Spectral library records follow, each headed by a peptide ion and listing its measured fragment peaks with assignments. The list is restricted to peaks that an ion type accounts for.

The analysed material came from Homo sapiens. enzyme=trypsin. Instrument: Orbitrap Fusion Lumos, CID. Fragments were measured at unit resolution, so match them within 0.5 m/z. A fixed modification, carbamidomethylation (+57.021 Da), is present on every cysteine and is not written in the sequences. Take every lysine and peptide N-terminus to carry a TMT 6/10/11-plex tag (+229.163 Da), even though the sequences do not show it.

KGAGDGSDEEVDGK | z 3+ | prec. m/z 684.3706
	433.3  28 y(2)
	444.3  100 b(5)++
	548.3  9 y(3)
	573.7  25 b(8)++ or y(9)-H2O++
	638.5  11 b(9)++
	647.4  6 y(4)
	678.4  12 parent-H2O+++
	703.1  11 b(10)++
	752.3  8 b(11)++
	776.5  4 y(5)
	810.0  35 b(12)++
	905.4  11 y(6)
	1164.5  31 y(9)
	1165.5  8 y(9) iso1
Est. probability: 0.99

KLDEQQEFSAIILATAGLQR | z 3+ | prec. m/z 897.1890
	473.3  28 y(4)
	645.4  29 y(6)
	665.4  25 b(7)++
	716.4  58 y(7)
	739.0  35 b(8)++
	782.6  36 b(9)++
	818.1  100 b(10)++
	829.5  58 y(8)
	874.4  98 b(11)++
	931.2  95 b(12)++
	942.6  58 y(9)
	987.7  69 b(13)++
	1023.0  38 b(14)++
	1055.7  25 y(10)
	1064.7  35 b(15)-H2O++
	1074.0  30 b(15)++
	1100.2  44 b(16)-H2O++
	1137.9  38 b(17)++
	1213.7  28 y(12)
Est. probability: 0.99